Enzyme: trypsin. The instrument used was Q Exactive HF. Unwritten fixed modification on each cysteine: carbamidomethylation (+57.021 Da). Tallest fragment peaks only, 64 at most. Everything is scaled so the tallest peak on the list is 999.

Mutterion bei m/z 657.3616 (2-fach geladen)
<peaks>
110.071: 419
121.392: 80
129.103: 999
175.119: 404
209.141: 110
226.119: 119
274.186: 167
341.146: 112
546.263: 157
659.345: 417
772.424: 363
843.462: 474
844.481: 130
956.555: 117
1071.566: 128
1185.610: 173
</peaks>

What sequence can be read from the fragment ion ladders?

Precursor at m/z 657.3616 and 2+, hence neutral mass 1312.709 Da.

y ladder (C-terminus first), start = water + proton (19.018):
y1 175.119: +156.101 = R
y(n) 546.263: +371.144 = unidentified residues
y(n) 659.345: +113.082 = L/I
y(n) 772.424: +113.079 = L/I
y(n) 843.462: +71.038 = A
y(n) 956.555: +113.093 = L/I
y(n) 1071.566: +115.011 = D
y(n) 1185.610: +114.044 = N
Last y ion to whole peptide (MH+): 128.11 = K

Reading, N- to C-terminus: KNDLALL[371.144]R (unresolved stretches are given as masses). Read L as L or I.

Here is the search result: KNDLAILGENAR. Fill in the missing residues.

371.144 Da is GENA, whose residues add up to 371.144.
Total: 1312.710 Da calculated, 1312.709 Da from the precursor.

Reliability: 99%
What each peak is: y8 at 843.462, y6 at 659.345, y1 at 175.119, y7 at 772.424, y11 at 1185.610, y5 at 546.263, y10 at 1071.566, b2-17 at 226.119, y9 at 956.555, b3-17 at 341.146